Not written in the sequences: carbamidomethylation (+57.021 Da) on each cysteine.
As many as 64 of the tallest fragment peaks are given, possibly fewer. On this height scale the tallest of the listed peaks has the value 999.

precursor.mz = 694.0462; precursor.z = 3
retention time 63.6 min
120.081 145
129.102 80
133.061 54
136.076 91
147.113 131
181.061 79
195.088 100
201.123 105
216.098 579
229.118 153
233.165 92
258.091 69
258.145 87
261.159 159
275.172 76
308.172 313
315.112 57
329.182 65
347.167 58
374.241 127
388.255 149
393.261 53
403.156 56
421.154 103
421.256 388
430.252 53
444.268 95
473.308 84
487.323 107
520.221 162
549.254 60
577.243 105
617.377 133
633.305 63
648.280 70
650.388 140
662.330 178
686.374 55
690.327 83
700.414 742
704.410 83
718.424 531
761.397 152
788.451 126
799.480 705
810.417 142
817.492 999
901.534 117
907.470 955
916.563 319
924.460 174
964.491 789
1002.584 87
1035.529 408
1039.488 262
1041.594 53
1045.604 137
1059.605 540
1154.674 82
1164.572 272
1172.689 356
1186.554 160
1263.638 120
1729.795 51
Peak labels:
147.113  y(1) +K
275.172  y(2) +Q
388.255  y(3) +I
487.323  y(4) +V
650.388  y(5) +Y
810.417  y(6) +C
907.470  y(7) +P
964.491  y(8) +G
1035.529  y(9) +A
1164.572  y(10) +E
1263.638  y(11) +V
195.088  b(2) +GH
308.172  b(3) +L
421.256  b(4) +I
617.377  b(6) +PV
718.424  b(7) +T
817.492  b(8) +V
916.563  b(9) +V
1045.604  b(10) +E
129.102  y(1)-H2O
258.145  y(2)-NH3
700.414  b(7)-H2O
799.480  b(8)-H2O
393.261  a(4)
201.123  internal VT
229.118  internal VE
258.091  internal PC
315.112  internal GPC
421.154  internal PCY
520.221  internal PCYV
633.305  internal PCYVI
136.076  Y immonium
Call: GHLIPVTVVEAGPCYVIQK (prob. 99%)
Modified residues: only the fixed ones
Chemical formula: C95H154N24O26S
Monoisotopic mass: 2079.1187 Da
Precursor error: -0.9 ppm
Share of listed intensity explained: 66%
Bonds covered: 16 of 18
Measured neutral mass: 2079.117 Da
Peptide ends: one end was not made by the enzyme
Order not fixed by the main ion series: G1-H2, P5-V6

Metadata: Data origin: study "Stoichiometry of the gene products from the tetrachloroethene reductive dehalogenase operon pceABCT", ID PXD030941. Proteins were cut into peptides with trypsin. The measurements were made on Orbitrap Exploris 480.